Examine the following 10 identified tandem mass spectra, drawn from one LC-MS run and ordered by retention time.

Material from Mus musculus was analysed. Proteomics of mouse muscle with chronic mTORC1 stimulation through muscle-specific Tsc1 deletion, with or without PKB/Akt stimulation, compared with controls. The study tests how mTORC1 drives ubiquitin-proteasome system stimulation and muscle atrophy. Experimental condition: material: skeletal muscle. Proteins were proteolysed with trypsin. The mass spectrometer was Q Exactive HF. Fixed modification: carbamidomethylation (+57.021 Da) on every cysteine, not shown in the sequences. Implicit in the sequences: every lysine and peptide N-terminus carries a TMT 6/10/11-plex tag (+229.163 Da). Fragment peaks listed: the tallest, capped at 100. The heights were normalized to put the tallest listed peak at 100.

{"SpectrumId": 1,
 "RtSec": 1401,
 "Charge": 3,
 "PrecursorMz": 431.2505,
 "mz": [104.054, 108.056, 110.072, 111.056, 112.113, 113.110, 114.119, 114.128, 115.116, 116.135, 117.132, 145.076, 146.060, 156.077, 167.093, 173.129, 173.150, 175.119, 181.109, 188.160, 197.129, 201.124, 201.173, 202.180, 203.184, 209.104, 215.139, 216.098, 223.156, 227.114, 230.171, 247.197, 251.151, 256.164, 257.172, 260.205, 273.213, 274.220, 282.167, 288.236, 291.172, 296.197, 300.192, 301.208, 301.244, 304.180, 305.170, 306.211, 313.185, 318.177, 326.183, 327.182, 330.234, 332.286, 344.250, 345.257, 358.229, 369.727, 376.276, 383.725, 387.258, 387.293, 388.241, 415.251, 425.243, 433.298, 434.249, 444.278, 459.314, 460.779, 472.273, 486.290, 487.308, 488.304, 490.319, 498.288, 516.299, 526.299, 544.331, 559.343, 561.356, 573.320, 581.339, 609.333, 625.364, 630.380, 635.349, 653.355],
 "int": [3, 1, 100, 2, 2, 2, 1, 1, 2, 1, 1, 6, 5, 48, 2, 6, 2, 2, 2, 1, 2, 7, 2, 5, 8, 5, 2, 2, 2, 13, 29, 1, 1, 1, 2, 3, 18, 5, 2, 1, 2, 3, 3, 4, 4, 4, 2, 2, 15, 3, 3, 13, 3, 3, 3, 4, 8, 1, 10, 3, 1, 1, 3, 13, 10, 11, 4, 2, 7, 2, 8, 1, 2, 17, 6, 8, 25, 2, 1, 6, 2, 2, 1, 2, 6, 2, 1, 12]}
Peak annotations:
156.077  y1
227.114  y2
326.183  y3
526.299  y5
358.229  b1
415.251  b2
516.299  b3
653.355  b4
327.182  b4(2+)
383.725  b5(2+)
434.249  b6(2+)
209.104  y2-18
498.288  b3-18
635.349  b4-18
318.177  b4-18(2+)
330.234  a1
387.258  a2
488.304  a3
625.364  a4
173.129  internal TV-28
197.129  internal IT-18
201.124  internal TV
215.139  internal IT
223.156  internal HI-28
251.151  internal HI
300.192  internal TVV
110.072  H immonium
230.171  whole tag
Best hit: QGTHITVVAH - confident, 99%
Molecular formula: C54[13C]4H95N16[15N]O16
Backbone bonds with an ion: 9 of 9
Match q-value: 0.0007
Peptide ends: one end was not made by the enzyme
Order not shown by the fragments: none

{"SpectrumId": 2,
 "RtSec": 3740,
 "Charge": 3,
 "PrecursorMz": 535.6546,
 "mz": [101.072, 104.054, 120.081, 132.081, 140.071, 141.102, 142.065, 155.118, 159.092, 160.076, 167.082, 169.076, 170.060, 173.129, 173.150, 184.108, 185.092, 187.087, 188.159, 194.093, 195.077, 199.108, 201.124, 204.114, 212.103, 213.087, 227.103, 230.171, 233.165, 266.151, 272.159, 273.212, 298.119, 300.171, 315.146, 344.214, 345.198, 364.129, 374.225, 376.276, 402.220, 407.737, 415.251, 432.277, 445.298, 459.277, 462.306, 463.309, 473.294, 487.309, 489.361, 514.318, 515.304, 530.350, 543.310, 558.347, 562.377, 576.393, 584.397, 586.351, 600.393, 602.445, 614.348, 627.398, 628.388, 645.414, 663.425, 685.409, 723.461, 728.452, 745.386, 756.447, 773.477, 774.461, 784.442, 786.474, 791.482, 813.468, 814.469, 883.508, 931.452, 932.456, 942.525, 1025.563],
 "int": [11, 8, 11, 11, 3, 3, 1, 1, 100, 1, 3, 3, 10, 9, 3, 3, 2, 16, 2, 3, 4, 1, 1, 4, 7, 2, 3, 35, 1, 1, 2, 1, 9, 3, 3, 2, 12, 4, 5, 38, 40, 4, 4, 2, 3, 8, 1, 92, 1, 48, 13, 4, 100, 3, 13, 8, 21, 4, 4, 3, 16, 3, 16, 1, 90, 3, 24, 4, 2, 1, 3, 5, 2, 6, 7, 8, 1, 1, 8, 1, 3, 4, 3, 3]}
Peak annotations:
376.276  y1
463.309  y2
562.377  y3
663.425  y4
791.482  y5
345.198  b1
402.220  b2
515.304  b3
628.388  b4
814.469  b5
942.525  b6
445.298  y2-18
645.414  y4-18
773.477  y5-18
774.461  y5-17
1025.563  b7-18
374.225  a2
487.309  a3
600.393  a4
786.474  a5
173.129  internal TV-28
201.124  internal TV
300.171  internal LW
315.146  internal WQ
101.072  Q immonium
159.092  W immonium
230.171  whole tag
Best hit: N[Deamidated]GILWQTVSK - confident, 98%
Molecular formula: C68[13C]8H123N15[15N]2O20
Backbone bonds with an ion: 9 of 9
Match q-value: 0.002
Order not shown by the fragments: none

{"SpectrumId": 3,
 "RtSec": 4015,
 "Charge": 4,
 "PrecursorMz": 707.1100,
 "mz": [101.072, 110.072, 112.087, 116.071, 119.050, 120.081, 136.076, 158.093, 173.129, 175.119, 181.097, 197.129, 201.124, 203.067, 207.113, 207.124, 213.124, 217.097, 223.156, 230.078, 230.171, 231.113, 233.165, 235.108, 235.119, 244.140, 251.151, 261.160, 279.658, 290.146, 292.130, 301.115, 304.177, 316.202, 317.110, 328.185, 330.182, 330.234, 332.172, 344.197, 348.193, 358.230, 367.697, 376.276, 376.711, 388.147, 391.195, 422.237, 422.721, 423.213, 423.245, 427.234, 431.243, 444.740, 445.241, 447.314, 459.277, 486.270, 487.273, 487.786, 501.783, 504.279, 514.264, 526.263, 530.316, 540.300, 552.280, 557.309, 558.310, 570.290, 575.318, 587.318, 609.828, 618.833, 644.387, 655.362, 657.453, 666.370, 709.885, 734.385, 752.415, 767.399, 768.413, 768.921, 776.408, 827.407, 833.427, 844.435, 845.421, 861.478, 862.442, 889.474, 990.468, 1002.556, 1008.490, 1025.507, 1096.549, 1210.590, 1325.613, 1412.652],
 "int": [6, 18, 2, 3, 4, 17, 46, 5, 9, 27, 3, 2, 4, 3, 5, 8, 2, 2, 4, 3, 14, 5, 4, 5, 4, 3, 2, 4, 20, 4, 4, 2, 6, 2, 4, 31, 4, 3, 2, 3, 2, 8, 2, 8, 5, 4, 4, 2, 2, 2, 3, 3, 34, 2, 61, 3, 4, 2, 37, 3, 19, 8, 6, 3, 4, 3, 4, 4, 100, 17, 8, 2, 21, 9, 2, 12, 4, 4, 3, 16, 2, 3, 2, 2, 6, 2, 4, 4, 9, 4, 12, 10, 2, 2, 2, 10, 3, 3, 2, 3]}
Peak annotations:
175.119  y1
290.146  y2
391.195  y3
504.279  y4
358.230  b1
487.273  b2
558.310  b3
655.362  b4
752.415  b5
889.474  b6
445.241  b6(2+)
1002.556  b7
501.783  b7(2+)
575.318  b8(2+)
618.833  b9(2+)
776.408  b12(2+)
833.427  b13(2+)
158.093  y1-17
486.270  y4-18
587.318  y5-64
734.385  y6-64
862.442  y7-64
1025.507  y8-64
1096.549  y9-64
1210.590  y10-64
1325.613  y11-64
1412.652  y12-64
540.300  b3-18
609.828  b9-18(2+)
666.370  b10-18(2+)
709.885  b11-18(2+)
767.399  b12-18(2+)
330.234  a1
459.277  a2
530.316  a3
861.478  a6
173.129  internal SI-28
201.124  internal SI
203.067  internal SD
207.113  internal FS-28
207.124  internal PH-28
217.097  internal FS-18
223.156  internal HI-28
230.078  internal DN
233.165  internal IF-28
235.108  internal FS
235.119  internal PH
251.151  internal HI
261.160  internal IF
292.130  internal YQ
301.115  internal DNA
317.110  internal SDN
330.182  internal IFS-18
332.172  internal PPH
348.193  internal IFS
388.147  internal SDNA
101.072  Q immonium
110.072  H immonium
112.087  R-17 immonium
120.081  F immonium
136.076  Y immonium
230.171  whole tag
Best hit: QEAPPHIFSISDNAYQFM[Oxidation]LTDR - fairly confident, 90%
Molecular formula: C123[13C]4H190N31[15N]O39S
Backbone bonds with an ion: 15 of 21
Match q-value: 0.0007
Order not shown by the fragments: I10-D12, A14-M18

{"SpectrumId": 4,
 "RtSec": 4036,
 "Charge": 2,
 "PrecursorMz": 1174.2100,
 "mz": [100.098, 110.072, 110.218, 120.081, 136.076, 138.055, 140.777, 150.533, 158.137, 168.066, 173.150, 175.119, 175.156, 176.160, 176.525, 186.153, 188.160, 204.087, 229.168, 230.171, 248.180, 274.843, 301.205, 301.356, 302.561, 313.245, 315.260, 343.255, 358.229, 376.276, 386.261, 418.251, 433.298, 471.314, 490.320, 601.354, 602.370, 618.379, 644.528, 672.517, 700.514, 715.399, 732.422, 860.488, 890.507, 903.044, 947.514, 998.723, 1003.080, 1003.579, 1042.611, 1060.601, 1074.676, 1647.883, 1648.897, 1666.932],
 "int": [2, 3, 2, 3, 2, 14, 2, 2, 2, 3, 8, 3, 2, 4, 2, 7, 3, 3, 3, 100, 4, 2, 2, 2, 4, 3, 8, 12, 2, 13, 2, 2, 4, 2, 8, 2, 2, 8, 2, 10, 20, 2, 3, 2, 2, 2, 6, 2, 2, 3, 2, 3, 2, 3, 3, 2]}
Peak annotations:
376.276  y1
433.298  y2
490.320  y3
618.379  y4
732.422  y5
860.488  y6
947.514  y7
1060.601  y8
1647.883  y13
1003.080  y14(2+)
343.255  b1
700.514  b2
601.354  y4-17
715.399  y5-17
315.260  a1
672.517  a2
120.081  F immonium
230.171  whole tag
1003.579  y14(2+) M+1
1648.897  y13 M+1
Best hit: LKPFETLLSQNQGGK - confident, 99%
Molecular formula: C98[13C]12H182N23[15N]3O29
Backbone bonds with an ion: 10 of 14
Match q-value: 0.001
Peptide ends: one end was not made by the enzyme
Order not shown by the fragments: P3-L7

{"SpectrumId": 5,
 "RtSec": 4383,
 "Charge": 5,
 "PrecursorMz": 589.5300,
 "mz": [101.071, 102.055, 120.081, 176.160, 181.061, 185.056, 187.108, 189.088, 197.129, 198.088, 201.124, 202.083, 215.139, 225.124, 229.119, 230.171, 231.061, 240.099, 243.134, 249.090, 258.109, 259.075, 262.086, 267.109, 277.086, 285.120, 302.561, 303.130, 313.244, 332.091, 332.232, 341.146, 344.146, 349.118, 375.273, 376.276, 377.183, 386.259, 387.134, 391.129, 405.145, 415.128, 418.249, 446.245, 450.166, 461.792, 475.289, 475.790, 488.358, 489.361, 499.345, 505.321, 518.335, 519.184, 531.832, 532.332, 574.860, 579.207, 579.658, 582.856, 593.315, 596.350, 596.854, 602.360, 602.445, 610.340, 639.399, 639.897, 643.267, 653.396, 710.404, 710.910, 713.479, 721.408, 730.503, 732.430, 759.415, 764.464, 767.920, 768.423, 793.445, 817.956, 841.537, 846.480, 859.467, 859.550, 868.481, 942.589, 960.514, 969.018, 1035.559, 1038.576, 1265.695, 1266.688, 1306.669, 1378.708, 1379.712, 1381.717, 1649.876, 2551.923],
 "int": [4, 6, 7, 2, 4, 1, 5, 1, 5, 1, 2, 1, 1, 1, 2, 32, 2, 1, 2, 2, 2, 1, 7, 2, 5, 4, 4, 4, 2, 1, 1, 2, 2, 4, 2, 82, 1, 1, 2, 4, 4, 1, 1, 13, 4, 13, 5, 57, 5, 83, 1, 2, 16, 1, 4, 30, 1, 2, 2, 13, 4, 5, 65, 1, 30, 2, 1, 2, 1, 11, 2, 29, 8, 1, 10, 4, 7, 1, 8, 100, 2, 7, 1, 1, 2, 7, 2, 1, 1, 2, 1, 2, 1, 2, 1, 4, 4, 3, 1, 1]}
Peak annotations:
376.276  y1
489.361  y2
602.445  y3
730.503  y4
859.550  y5
446.245  b2
593.315  b3
475.790  b4(2+)
532.332  b5(2+)
596.854  b6(2+)
653.396  b7(2+)
710.910  b8(2+)
768.423  b9(2+)
817.956  b10(2+)
868.481  b11(2+)
969.018  b13(2+)
713.479  y4-17
841.537  y5-18
942.589  y6-64
759.415  b9-18(2+)
960.514  b13-17(2+)
418.249  a2
189.088  internal TS
201.124  internal VT
202.083  internal SN
215.139  internal LE-28
225.124  internal LE-18
229.119  internal LD
231.061  internal DD
240.099  internal EQ-18
243.134  internal LE
249.090  internal M[Oxidation]E-28
258.109  internal EQ
259.075  internal M[Oxidation]E-18
262.086  internal NM[Oxidation]
277.086  internal M[Oxidation]E
285.120  internal TSN-18
303.130  internal TSN
344.146  internal LDD
349.118  internal SNM[Oxidation]
387.134  internal M[Oxidation]EQ-18
391.129  internal NM[Oxidation]E
405.145  internal M[Oxidation]EQ
450.166  internal TSNM[Oxidation]
519.184  internal NM[Oxidation]EQ
101.071  Q immonium
102.055  E immonium
120.081  F immonium
230.171  whole tag
Best hit: SEFKLELDDVTSNM[Oxidation]EQIIK with an M+1 precursor - confident, 99%
Molecular formula: C121[13C]12H219N26[15N]3O42S
Backbone bonds with an ion: 16 of 18
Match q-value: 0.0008
Order not shown by the fragments: S1-E2, S12-N13

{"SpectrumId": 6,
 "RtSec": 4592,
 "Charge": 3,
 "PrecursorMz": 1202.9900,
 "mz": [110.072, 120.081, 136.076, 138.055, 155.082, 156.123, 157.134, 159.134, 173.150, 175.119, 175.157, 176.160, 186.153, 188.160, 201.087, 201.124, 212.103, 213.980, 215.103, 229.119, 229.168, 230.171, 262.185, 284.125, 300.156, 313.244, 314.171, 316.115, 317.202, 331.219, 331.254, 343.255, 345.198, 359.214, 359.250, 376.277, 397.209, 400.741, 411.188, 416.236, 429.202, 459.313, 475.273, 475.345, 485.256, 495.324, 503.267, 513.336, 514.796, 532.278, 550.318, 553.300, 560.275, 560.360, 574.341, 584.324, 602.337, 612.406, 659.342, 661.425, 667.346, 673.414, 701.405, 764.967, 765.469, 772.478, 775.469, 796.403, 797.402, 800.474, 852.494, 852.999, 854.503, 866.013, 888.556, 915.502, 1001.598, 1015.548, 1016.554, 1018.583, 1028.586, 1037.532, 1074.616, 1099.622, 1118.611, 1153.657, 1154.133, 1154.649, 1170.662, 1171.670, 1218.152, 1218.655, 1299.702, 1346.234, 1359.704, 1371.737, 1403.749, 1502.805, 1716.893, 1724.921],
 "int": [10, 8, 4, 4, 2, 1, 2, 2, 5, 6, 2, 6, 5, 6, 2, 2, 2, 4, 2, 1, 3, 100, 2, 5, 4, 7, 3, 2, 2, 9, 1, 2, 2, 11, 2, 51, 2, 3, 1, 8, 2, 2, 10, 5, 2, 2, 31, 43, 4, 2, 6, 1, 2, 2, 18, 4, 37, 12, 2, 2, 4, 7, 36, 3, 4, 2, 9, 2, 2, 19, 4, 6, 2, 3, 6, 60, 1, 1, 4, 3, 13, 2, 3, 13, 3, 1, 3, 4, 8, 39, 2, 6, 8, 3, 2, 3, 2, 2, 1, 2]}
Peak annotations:
376.277  y1
513.336  y2
612.406  y3
775.469  y4
888.556  y5
1074.616  y7
1171.670  y8
764.967  y9(2+)
866.013  y11(2+)
1118.611  y16(2+)
1154.133  y17(2+)
1218.655  y18(2+)
1346.234  y21(2+)
1403.749  y22(2+)
1502.805  y24(2+)
359.214  b1
416.236  b2
503.267  b3
602.337  b4
701.405  b5
800.474  b6
915.502  b7
1028.586  b8
1099.622  b9
1170.662  b10
1299.702  b11
1218.152  b20(2+)
1359.704  b23(2+)
359.250  y1-17
495.324  y2-18
1153.657  y8-18
1154.649  y8-17
485.256  b3-18
584.324  b4-18
331.219  a1
475.273  a3
574.341  a4
673.414  a5
772.478  a6
155.082  internal PG
201.087  internal AE
201.124  internal DL-28
215.103  internal VD
229.119  internal DL
284.125  internal PGE
300.156  internal DLA
314.171  internal VVD
397.209  internal PGEL
459.313  internal TK
560.275  internal PGELY
560.360  internal TTK
659.342  internal PGELYV
110.072  H immonium
120.081  F immonium
136.076  Y immonium
230.171  whole tag
765.469  y9(2+) M+1
Best hit: EGSVVVDLAAEAGGN[Deamidated]FETTKPGELYVHK with an M+1 precursor - fairly confident, 90%
Molecular formula: C153[13C]12H260N35[15N]3O51
Backbone bonds with an ion: 21 of 27
Order not shown by the fragments: G13-E17, G22-E23

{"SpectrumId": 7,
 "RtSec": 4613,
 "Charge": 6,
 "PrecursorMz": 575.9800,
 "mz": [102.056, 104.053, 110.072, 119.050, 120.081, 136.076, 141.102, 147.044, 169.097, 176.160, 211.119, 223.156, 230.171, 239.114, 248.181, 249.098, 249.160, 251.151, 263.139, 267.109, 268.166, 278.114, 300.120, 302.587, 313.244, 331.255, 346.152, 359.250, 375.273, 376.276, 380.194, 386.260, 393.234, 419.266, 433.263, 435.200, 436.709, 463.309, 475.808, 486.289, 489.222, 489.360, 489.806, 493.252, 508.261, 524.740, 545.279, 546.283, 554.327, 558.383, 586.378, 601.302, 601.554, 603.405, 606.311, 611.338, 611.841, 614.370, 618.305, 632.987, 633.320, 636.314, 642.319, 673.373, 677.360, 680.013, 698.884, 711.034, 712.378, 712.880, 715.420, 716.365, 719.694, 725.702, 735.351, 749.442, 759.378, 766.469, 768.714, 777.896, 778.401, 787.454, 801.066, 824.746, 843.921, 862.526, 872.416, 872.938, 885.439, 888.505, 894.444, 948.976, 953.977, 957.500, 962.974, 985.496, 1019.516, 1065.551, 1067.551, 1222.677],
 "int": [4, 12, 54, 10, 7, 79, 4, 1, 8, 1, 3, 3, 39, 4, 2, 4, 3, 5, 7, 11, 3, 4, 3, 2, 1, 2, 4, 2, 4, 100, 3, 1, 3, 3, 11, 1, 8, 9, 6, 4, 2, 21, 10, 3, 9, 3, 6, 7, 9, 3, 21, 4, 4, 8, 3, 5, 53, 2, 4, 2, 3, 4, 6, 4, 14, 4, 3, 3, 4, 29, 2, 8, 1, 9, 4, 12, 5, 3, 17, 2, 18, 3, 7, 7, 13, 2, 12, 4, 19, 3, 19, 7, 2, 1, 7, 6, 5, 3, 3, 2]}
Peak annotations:
376.276  y1
489.360  y2
603.405  y3
766.469  y4
393.234  b1
508.261  b2
433.263  b3(2+)
489.806  b4(2+)
554.327  b5(2+)
1222.677  b6
611.841  b6(2+)
677.360  b7(2+)
712.880  b8(2+)
778.401  b9(2+)
843.921  b10(2+)
894.444  b11(2+)
962.974  b12(2+)
642.319  b12(3+)
1019.516  b13(2+)
680.013  b13(3+)
725.702  b14(3+)
768.714  b15(3+)
801.066  b16(3+)
824.746  b17(3+)
359.250  y1-17
586.378  y3-17
749.442  y4-17
862.526  y5-17
885.439  b11-18(2+)
953.977  b12-18(2+)
141.102  internal PA-28
169.097  internal PA
211.119  internal TH-28
223.156  internal HL-28
239.114  internal TH
249.098  internal HE-18
251.151  internal HL
267.109  internal HE
268.166  internal PAV
278.114  internal YN
380.194  internal LHE
435.200  internal HEPA
715.420  internal DKIE
102.056  E immonium
104.053  M immonium
110.072  H immonium
136.076  Y immonium
230.171  whole tag
Best hit: YDKIEDMAMMTHLHEPAVLYNLK with an M+1 precursor - confident, 99%
Molecular formula: C147[13C]12H252N33[15N]3O42S3
Backbone bonds with an ion: 21 of 22
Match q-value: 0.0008
Order not shown by the fragments: V18-L19

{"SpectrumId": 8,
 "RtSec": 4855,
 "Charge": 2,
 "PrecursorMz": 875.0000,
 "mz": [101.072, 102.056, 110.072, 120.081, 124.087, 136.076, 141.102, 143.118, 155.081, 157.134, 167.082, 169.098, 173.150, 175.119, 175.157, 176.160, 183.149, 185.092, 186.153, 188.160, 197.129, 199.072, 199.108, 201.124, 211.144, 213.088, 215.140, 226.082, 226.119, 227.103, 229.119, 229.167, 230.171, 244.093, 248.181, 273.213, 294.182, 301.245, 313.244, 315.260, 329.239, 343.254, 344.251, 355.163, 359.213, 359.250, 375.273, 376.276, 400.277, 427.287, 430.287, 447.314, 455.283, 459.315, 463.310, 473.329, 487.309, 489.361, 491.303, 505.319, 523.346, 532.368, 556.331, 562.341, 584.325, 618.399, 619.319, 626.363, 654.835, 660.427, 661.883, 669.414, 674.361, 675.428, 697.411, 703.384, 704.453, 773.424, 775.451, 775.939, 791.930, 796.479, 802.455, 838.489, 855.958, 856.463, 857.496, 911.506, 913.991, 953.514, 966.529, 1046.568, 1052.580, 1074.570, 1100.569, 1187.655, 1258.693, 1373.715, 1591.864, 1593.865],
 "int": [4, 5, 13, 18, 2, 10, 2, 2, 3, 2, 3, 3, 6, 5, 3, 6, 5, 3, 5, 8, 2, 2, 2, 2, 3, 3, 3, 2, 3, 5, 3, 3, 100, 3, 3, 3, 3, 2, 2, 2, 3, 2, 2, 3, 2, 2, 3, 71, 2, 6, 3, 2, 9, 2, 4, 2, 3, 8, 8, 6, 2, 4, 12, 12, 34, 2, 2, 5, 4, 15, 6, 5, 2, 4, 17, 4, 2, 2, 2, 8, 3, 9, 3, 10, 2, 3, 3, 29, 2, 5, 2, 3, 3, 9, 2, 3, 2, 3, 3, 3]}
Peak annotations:
376.276  y1
491.303  y2
562.341  y3
675.428  y4
838.489  y5
953.514  y6
1052.580  y7
455.283  b2
584.325  b3
697.411  b4
796.479  b5
911.506  b6
1074.570  b7
1187.655  b8
1258.693  b9
1373.715  b10
359.250  y1-17
427.287  a2
556.331  a3
669.414  a4
1046.568  a7
101.072  Q immonium
102.056  E immonium
136.076  Y immonium
230.171  whole tag
Best hit: PQEIVDYIADK - confident, 99%
Molecular formula: C74[13C]8H131N15[15N]2O24
Backbone bonds with an ion: 9 of 10
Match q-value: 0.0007
Peptide ends: one end was not made by the enzyme
Order not shown by the fragments: P1-Q2

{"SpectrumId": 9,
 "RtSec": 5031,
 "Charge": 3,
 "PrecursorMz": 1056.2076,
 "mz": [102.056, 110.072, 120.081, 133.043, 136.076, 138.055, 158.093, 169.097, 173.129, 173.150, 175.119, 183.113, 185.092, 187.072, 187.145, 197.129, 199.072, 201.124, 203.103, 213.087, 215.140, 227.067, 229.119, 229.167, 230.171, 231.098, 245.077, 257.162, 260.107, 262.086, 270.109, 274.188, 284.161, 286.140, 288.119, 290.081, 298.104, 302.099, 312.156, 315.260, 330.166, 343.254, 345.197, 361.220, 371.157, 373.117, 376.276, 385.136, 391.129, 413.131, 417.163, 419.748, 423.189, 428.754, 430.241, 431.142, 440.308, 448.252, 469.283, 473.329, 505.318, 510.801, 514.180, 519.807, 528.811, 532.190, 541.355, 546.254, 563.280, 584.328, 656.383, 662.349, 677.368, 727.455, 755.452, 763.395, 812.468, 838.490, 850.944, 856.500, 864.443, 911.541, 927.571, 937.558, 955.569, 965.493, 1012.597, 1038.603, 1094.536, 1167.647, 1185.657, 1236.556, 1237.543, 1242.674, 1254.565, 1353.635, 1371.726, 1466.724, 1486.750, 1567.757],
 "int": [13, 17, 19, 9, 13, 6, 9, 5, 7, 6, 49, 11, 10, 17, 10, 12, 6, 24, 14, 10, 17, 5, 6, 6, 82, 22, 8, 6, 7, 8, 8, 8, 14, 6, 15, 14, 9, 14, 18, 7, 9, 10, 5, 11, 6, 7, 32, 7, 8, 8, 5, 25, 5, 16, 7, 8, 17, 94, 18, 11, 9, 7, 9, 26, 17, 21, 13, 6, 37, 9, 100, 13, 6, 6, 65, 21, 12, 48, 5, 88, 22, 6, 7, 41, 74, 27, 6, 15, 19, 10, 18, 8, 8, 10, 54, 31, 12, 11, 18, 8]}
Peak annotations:
175.119  y1
274.188  y2
361.220  y3
448.252  y4
563.280  y5
662.349  y6
763.395  y7
864.443  y8
965.493  y9
1094.536  y10
1254.565  y11
1353.635  y12
1466.724  y13
1567.757  y14
440.308  b2
541.355  b3
656.383  b4
755.452  b5
856.500  b6
955.569  b7
1185.657  b9
1242.674  b10
1371.726  b11
1486.750  b12
158.093  y1-17
257.162  y2-17
430.241  y4-18
546.254  y5-17
1236.556  y11-18
1237.543  y11-17
838.490  b6-18
937.558  b7-18
1038.603  b8-18
1167.647  b9-18
727.455  a5
927.571  a7
173.129  internal VT-28
183.113  internal VT-18
185.092  internal TT-18
187.072  internal EG
187.145  internal LT-28
197.129  internal LT-18
201.124  internal VT
203.103  internal TT
213.087  internal TE-18
215.140  internal LT
227.067  internal ED-18
229.119  internal DL
231.098  internal TE
245.077  internal ED
260.107  internal VC
262.086  internal CE-28
270.109  internal TEG-18
288.119  internal TEG
290.081  internal CE
302.099  internal GED
312.156  internal LTD-18
330.166  internal LTD
373.117  internal CET-18
391.129  internal CET
417.163  internal TEGE
431.142  internal EGED
102.056  E immonium
133.043  C(cam) immonium
230.171  whole tag
Best hit: PLTDVTVTEGEDLTLVCETTTVDSSVR - fairly confident, 95%
Molecular formula: C130[13C]4H225N32[15N]O52S
Backbone bonds with an ion: 24 of 26
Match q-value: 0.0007
Order not shown by the fragments: P1-L2, T8-E9

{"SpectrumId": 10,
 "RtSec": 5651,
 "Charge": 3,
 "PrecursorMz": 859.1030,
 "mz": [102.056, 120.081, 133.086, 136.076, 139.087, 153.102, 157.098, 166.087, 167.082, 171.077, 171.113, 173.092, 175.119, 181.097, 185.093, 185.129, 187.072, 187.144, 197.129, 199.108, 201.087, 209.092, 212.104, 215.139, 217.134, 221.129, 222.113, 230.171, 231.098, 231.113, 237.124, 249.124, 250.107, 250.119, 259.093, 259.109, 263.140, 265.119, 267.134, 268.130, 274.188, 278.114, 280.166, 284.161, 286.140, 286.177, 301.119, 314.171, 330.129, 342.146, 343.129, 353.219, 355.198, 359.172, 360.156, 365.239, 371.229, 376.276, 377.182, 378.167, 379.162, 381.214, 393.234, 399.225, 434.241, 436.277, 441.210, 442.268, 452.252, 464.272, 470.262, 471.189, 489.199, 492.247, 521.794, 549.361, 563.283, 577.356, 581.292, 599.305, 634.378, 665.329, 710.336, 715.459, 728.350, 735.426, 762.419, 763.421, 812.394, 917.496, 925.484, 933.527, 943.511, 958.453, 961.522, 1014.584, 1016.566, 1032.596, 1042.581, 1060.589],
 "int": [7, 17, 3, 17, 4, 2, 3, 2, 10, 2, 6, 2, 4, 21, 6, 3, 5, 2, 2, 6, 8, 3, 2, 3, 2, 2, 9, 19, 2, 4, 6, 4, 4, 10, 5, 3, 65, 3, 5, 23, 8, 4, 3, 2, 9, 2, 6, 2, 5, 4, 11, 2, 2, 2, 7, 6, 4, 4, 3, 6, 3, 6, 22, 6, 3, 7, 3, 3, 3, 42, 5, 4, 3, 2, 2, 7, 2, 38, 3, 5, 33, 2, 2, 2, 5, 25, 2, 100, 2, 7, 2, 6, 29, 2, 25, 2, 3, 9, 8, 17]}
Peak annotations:
166.087  y1
263.140  y2
377.182  y3
393.234  b1
464.272  b2
577.356  b3
634.378  b4
763.421  b5
961.522  b7
1060.589  b8
359.172  y3-18
360.156  y3-17
943.511  b7-18
1042.581  b8-18
365.239  a1
436.277  a2
549.361  a3
735.426  a5
933.527  a7
1032.596  a8
157.098  internal PS-28
167.082  internal PS-18
171.113  internal IG
173.092  internal AE-28
181.097  internal PT-18
185.093  internal PS
185.129  internal AI
187.072  internal GE
187.144  internal TL-28
197.129  internal VP
199.108  internal PT
201.087  internal AE
212.104  internal NP
215.139  internal TL
221.129  internal FT-28
231.098  internal EE-28
231.113  internal FT-18
237.124  internal TY-28
249.124  internal FT
250.119  internal YN-28
259.093  internal EE
265.119  internal TY
268.130  internal PST-18
278.114  internal YN
284.161  internal VPS
286.140  internal PST
286.177  internal TLA
314.171  internal LAE
330.129  internal AEE
378.167  internal EFT
379.162  internal TYN
399.225  internal PSTL
470.262  internal PSTLA
599.305  internal PSTLAE
102.056  E immonium
120.081  F immonium
136.076  Y immonium
230.171  whole tag
Best hit: YAIGEPTVPSTLAEEFTYNPF - confident, 99%
Molecular formula: C118[13C]4H176N23[15N]O37
Backbone bonds with an ion: 10 of 20
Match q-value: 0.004
Peptide ends: one end was not made by the enzyme
Order not shown by the fragments: P6-T7, P9-Y18